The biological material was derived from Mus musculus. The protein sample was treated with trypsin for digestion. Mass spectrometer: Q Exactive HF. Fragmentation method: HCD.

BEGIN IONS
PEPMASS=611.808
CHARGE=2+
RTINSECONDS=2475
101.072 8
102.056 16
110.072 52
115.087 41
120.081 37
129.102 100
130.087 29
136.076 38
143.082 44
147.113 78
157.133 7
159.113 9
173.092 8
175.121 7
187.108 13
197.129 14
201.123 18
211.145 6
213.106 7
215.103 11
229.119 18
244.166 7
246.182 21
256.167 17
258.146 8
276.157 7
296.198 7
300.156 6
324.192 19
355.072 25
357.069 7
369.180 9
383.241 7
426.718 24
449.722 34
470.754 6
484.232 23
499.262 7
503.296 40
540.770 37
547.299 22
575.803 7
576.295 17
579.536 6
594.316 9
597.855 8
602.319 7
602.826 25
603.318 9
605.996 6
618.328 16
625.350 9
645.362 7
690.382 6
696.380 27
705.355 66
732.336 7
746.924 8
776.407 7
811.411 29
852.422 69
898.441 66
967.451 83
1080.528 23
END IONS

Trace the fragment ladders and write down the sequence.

Precursor neutral mass is 1221.601 Da (m/z 611.808, charge state 2+).

y ions in order from the C-terminus, measured from water plus a proton (19.018):
y1 147.113: +128.095 = K
y2 276.157: +129.044 = E
y4 503.296: +227.139 = maybe A + R, or L/I + N, or Q + V; order not shown
y5 618.328: +115.032 = D
y6 705.355: +87.027 = S
y7 852.422: +147.067 = F
y8 967.451: +115.029 = D
y9 1080.528: +113.077 = L/I
From the final y ion to the whole peptide (MH+): 142.08 = perhaps A + A

b ions, from the N-terminus, starting at a proton (1.007):
b2 143.082: +142.075 = perhaps A + A
b3 256.167: +113.085 = L/I

Combined: [142.075]LDFSD[227.139]EK. These steps give only the mass of each gap. Leu and Ile weigh the same, so both are written L.

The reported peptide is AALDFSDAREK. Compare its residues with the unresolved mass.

AA weighs 142.074, for the gap of 142.075.
AR weighs 227.138, for the gap of 227.139.
Whole peptide: calculated 1221.599 Da, measured 1221.601.

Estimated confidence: 99%
Fragment assignments:
ion	m/z
y1	147.113
y2	276.157
y4	503.296
y5	618.328
y6	705.355
y7	852.422
y7 2+	426.718
y8	967.451
y8 2+	484.232
y9	1080.528
y9 2+	540.770
y10 2+	576.295
b2	143.082
b3	256.167
y1-H2O	129.102
y1-NH3	130.087
y2-H2O	258.146
a2	115.087
int LD-CO	201.123
int LD	229.119
int ALD	300.156
immonium E	102.056
immonium F	120.081